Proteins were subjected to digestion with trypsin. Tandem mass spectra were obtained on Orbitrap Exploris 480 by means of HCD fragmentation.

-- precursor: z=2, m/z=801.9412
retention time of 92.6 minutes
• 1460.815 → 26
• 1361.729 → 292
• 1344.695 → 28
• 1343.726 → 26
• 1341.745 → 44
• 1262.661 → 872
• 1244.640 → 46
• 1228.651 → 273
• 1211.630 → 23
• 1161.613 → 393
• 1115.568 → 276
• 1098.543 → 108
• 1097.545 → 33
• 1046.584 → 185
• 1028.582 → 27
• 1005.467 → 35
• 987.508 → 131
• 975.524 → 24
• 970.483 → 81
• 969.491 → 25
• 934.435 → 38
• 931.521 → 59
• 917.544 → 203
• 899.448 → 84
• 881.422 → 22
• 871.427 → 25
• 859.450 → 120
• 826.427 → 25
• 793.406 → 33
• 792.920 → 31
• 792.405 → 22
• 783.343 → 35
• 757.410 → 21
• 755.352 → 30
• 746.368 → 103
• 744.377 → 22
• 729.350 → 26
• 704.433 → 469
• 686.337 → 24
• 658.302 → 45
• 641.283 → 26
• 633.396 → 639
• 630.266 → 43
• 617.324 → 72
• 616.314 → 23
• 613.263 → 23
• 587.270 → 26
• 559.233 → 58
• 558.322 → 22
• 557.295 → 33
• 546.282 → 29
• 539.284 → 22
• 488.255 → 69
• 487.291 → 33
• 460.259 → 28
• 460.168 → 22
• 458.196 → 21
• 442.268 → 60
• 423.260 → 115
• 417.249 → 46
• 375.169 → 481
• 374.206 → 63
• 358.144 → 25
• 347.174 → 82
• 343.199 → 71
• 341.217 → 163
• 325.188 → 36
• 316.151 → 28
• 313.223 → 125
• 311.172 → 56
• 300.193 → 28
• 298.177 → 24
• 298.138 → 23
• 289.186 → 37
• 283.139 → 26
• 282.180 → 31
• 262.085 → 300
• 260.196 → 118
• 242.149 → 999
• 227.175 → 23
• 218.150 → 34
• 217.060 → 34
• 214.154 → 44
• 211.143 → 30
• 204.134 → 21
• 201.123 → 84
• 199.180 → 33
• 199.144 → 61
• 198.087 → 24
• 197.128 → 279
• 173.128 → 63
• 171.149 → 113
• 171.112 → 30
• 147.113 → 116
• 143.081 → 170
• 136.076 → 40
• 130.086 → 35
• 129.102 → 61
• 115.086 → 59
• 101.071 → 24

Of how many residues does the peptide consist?
It has 15 residues.

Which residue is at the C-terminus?
The residue is lysine (K).

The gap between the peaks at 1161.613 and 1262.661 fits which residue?
They sit 101.048 apart, and that matches threonine (T) (residue mass 101.048).

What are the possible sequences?
AAVVTDENVAPLYLK 0.99

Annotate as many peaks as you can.
147.113 = y1, 260.196 = y2, 423.260 = y3, 633.396 = y5, 704.433 = y6, 917.544 = y8, 1046.584 = y9, 1161.613 = y10, 1262.661 = y11, 1361.729 = y12, 143.081 = b2, 242.149 = b3, 341.217 = b4, 442.268 = b5, 557.295 = b6, 686.337 = b7, 899.448 = b9, 970.483 = b10, 129.102 = y1-H2O, 130.086 = y1-NH3, 1028.582 = y9-H2O, 1244.640 = y11-H2O, 1343.726 = y12-H2O, 1344.695 = y12-NH3, 757.410 = y14-H2O^2+, 539.284 = b6-H2O, 115.086 = a2, 214.154 = a3, 313.223 = a4, 171.112 = AV internal, 171.149 = VV-CO internal, 173.128 = VT-CO internal, 199.144 = VV internal, 201.123 = VT internal, 211.143 = PL internal, 282.180 = APL internal, 298.138 = VTD-H2O internal, 300.193 = VVT internal, 316.151 = VTD internal, 374.206 = PLY internal, 460.168 = TDEN internal, 487.291 = PLYL internal, 136.076 = Imm-Y
Further peaks fit a co-eluting peptide: M[Oxidation]NIIQQLEAEQAAK, charge 2, m/z 801.91; its peaks: 218.150 = y2, 262.085 = b2, 289.186 = y3, 375.169 = b3, 488.255 = b4, 616.314 = b5, 617.324 = y6, 746.368 = y7, 859.450 = y8, 987.508 = y9, 1115.568 = y10, 1228.651 = y11